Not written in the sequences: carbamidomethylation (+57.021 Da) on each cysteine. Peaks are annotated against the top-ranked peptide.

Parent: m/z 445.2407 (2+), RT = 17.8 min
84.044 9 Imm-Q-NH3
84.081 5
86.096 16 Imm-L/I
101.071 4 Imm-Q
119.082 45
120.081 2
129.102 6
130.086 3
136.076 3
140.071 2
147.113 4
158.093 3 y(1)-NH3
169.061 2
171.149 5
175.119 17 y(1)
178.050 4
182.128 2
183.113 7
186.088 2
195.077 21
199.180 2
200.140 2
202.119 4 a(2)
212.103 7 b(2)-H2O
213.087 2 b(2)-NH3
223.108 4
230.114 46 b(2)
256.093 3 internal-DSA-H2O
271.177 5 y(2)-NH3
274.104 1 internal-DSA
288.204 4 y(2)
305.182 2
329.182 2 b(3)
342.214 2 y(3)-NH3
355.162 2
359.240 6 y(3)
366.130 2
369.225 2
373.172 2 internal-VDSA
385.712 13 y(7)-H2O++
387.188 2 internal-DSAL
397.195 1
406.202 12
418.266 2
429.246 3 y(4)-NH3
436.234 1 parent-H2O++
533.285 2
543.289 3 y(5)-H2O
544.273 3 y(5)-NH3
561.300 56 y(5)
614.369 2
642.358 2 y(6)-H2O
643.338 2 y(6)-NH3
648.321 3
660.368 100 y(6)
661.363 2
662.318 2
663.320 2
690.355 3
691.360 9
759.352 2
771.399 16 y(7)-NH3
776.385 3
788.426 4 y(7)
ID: TQVDSALR
Chance of being right: 0.99
Next best: nothing close
Chemical formula: C36H64N12O14; Error: +0.4 ppm; Intensity explained: 66%; Cleavages seen: 6 of 7; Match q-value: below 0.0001; Protein's organism: Pisum sativum; Residues whose order the peaks leave open: D4-S5
Probably mixed in: LQDDLGTK, 2+, precursor 445.24. Ions: y(1) 147.11, y(3) 305.18, y(4) 418.27, y(6) 648.32, y(7) 776.39

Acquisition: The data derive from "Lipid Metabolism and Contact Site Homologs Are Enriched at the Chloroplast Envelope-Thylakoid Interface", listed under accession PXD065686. The material is from Lathyrus oleraceus. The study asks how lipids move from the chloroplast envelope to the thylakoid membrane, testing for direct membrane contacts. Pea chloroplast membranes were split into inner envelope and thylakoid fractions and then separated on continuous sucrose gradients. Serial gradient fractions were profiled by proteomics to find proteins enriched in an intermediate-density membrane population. Sample details: material: chloroplast membrane fraction; extract: sucrose gradient membrane fraction, in-gel tryptic digest. Protease: trypsin. Recorded on Orbitrap Eclipse.